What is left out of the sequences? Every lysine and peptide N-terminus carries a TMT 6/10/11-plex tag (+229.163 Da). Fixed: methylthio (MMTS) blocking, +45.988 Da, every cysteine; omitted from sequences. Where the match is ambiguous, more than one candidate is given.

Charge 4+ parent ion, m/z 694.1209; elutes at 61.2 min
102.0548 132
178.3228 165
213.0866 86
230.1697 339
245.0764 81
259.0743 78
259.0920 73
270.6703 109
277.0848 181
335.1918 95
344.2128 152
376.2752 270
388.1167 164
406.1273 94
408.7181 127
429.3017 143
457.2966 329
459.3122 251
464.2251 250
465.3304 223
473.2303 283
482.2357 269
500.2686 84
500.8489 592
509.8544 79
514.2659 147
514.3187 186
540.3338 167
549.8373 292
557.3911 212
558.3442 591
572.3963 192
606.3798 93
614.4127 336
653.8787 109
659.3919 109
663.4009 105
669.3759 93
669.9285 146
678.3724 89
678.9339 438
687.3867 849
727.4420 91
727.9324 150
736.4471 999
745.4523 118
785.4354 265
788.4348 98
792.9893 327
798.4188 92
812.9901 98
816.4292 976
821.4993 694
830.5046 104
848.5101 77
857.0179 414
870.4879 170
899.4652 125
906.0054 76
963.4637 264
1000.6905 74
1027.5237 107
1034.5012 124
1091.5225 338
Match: NLTEEM(+15.99)AGLDENIAKLT(+79.97)K, near certain, 99%
PTMs: oxidation on M6 and phosphorylation on T17 | Calculated mass: 2772.4589 Da | Explained intensity: 82% | Precursor neutral mass: 2772.454 Da
Peak assignments: 102.0548: imm. E; 230.1697: cleaved tag; 245.0764: int(DE); 259.0743: int(EM(+15.99)-18); 259.0920: int(EE); 277.0848: int(EM(+15.99)); 344.2128: b1; 376.2752: y1; 388.1167: int(EEM(+15.99)-18); 406.1273: int(EEM(+15.99)); 429.3017: a2; 457.2966: b2; 459.3122: y2-98; 465.3304: y4-98^2+; 500.8489: y5-98^2+; 514.3187: y4^2+; 540.3338: b3-18; 549.8373: y5^2+; 557.3911: y6-98^2+; 558.3442: b3; 572.3963: y3-98; 606.3798: y6^2+; 614.4127: y7-98^2+; 659.3919: a4; 663.4009: y7^2+; 669.3759: b4-18; 678.9339: y8-98^2+; 687.3867: b4; 736.4471: y9-98^2+; 785.4354: y9^2+; 788.4348: a5; 792.9893: y10-98^2+; 798.4188: b5-18; 816.4292: b5; 821.4993: y11-98^2+; 857.0179: y12-98^2+; 870.4879: y11^2+; 899.4652: b6-64; 906.0054: y12^2+; 963.4637: b6; 1000.6905: y5-98; 1027.5237: b8-64; 1034.5012: b7; 1091.5225: b8

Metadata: The sample was obtained from Mus musculus. The sample: strain: C57BL/6J; material: quadriceps muscle; extract: TiO2 phosphopeptide enrichment (acetyl-lysine flow-through); sex: female; mixed groups: young, aged, aged + Corylin, pooled reference. Protein cleavage by trypsin. Run on Orbitrap Fusion Lumos.